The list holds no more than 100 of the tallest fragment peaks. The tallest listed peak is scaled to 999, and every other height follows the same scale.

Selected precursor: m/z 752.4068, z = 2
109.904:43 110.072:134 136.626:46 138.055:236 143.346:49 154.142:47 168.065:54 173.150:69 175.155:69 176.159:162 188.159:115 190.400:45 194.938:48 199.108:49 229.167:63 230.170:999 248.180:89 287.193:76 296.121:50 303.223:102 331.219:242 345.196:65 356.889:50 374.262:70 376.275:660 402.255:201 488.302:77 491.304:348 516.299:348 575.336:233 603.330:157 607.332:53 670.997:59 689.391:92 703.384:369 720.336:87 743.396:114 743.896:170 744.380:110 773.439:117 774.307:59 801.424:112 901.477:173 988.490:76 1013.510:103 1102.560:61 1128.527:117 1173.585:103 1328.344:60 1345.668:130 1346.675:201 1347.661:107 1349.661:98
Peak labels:
y1 +K(tmt) 376.275
y2 +D 491.304
y4 +PD 703.384
y6 +PT 901.477
y8 +NS 1102.560
y9 +A 1173.585
b1 +(tmt)-T 331.219
b2 +A 402.255
b3 +N 516.299
b4 +S 603.330
b6 +PT 801.424
b8 +PD 1013.510
b9 +D 1128.527
a1 303.223
a2 374.262
a3 488.302
a4 575.336
a6 773.439
p-H2O++ 743.396
p-NH3++ 743.896
internal PT 199.108
tag ion 230.170
Ranking:
1. (tmt)-TANSPTPDDK(tmt) 99%
Mods: a TMT 6/10/11-plex tag on the N-terminus and a TMT 6/10/11-plex tag on K10; Chemical formula: C58[13C]8H108N14[15N]2O23; Calculated monoisotopic mass: 1502.7982 Da; Share of listed intensity explained: 65%; Backbone bonds with an ion: 7 of 9; Measured neutral mass: 1502.799 Da; Order not shown by the fragments: P5-T6, P7-D8

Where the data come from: The biological source of the sample is Canis lupus familiaris. Plasma proteome profiles of dogs with pyometra, a uterine inflammatory disease from secondary bacterial infection, were compared with clinically healthy dogs. Six healthy and six affected bitches were analysed with TMT sixplex labelling, with a pooled internal standard in each set. Sample details: material: blood plasma. The sample was digested using trypsin. Acquired on Q Exactive Plus.